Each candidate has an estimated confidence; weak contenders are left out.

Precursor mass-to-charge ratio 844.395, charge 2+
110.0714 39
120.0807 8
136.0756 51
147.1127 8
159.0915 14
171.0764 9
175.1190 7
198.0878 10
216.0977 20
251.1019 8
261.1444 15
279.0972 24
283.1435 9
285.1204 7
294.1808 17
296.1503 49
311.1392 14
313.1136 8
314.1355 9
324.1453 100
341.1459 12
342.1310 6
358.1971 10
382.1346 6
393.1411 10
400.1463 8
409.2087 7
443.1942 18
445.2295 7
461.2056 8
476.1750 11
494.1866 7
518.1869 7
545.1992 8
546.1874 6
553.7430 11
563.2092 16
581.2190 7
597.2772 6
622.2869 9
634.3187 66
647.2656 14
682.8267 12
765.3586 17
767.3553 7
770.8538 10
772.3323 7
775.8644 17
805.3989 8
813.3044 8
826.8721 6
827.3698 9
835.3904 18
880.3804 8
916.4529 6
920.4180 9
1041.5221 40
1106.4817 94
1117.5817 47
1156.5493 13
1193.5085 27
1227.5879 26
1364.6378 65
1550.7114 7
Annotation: imm. H (110.07), imm. W (159.09), y2 (261.14), a2 (296.15), b2 (324.15), y3 (358.20), b3-H2O (443.19), y4 (445.23), b3 (461.21), b10^2 (622.29), b5 (647.27), y12^2 (682.83), y13-NH3^2 (767.36), y7 (772.33), y13^2 (775.86), prec-H2O^2 (835.39), b7 (916.45), y9 (1041.52), y10 (1156.55), y11 (1227.59), y12 (1364.64), y13 (1550.71)
ID: HWHADLRPDDSPLE [very high, 99%]
Mods: none; Theoretical neutral mass: 1686.7750 Da; Protein match: Sarcosine dehydrogenase, mitochondrial (SARDH, Q9UL12); Residues whose order the peaks leave open: L6-R7, P8-D10, L13-E14
Likely co-fragmented peptide: YDNTSPEDMPQDFK (2+), giving y1 (147.11), b2 (279.10), y2 (294.18), b3 (393.14), y3 (409.21), b4 (494.19), b5 (581.22), y5 (634.32), y6 (765.36), y7 (880.38), y9 (1106.48), y10 (1193.51)

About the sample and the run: Sample source (organism): Homo sapiens. Experimental condition: method: Q Exactive, LC-MS/MS. Precursors were fragmented using HCD.